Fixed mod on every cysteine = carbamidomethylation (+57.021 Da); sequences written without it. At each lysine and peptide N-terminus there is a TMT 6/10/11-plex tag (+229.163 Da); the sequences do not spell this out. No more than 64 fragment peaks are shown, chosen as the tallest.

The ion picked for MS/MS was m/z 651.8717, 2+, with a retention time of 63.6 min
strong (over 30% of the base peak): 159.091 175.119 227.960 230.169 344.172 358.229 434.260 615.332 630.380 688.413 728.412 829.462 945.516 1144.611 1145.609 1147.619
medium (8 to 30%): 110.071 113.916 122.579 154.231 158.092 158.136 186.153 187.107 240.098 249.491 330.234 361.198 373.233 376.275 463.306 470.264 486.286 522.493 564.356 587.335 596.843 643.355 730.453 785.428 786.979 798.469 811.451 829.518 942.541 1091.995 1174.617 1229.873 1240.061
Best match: QQEITLWR
P(correct): 0.99
Molecular formula: C56[13C]4H96N15[15N]O16 | Share of listed intensity explained: 48% | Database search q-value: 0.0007 | Protein match: Vacuolar protein sorting-associated protein 26 (Vps26, Q9W552) | Residues: 286-293 | Stretches of unproven order: none
Fragment matches: 175.12: y1, 159.09: immonium W, 230.17: tag ion, 615.33: b3, 829.46: b5, 728.41: b4, 358.23: b1, 344.17: y2-NH3, 688.41: y5, 945.52: y7, 942.54: b6, 158.09: y1-NH3, 486.29: b2, 811.45: b5-H2O, 361.20: y2, 587.34: a3, 643.36: prec-NH3++, 330.23: a1

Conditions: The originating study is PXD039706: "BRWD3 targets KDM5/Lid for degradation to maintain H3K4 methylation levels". Taxonomy: Drosophila melanogaster. Recorded for this sample: material: embryos; time: 18-24 h after egg laying; extract: anti-HA immunoprecipitation; mixed conditions: BRWD3-HA IP and Oregon-R control IP, 3 replicates each. Cleavage enzyme: trypsin. The fragmentation method was HCD, and the measurements were made on Orbitrap Fusion.